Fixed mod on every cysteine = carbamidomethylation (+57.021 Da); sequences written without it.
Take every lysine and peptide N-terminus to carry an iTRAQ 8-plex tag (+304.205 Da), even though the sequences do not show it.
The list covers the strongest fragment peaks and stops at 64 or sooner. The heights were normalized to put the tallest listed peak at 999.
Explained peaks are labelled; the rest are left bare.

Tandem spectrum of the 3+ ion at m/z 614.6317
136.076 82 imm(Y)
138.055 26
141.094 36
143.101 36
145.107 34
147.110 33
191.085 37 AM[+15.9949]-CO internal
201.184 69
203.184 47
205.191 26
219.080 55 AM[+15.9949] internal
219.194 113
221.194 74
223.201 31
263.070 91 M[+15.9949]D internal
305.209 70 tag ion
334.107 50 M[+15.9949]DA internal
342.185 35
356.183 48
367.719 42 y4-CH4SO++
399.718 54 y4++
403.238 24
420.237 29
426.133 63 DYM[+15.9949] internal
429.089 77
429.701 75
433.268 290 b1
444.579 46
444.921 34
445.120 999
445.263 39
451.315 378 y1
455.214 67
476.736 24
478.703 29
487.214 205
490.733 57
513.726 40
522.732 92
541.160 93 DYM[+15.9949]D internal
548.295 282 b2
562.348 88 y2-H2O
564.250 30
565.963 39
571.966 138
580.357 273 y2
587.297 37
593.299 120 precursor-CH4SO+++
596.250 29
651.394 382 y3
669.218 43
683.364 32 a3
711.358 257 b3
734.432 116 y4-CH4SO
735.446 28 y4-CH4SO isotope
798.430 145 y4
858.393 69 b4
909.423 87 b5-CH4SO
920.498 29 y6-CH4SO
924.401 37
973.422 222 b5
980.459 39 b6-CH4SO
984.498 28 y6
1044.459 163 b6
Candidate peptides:
1. QDYM[+15.9949]DAM[+15.9949]AEK, probability 0.99
Modifications: oxidation on M4 and oxidation on M7; Molecular formula: C63[13C]14H124N18[15N]2O27S2; Bonds covered: 9 of 9; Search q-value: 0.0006; Order not shown by the fragments: none

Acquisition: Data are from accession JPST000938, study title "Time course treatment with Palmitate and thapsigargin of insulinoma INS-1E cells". Sample: Rattus rattus. Conditions of this sample: material: INS-1E insulinoma cells; strain: INS-1E. The protease here was trypsin. The spectra come from LTQ Orbitrap Velos, and fragmentation was by HCD.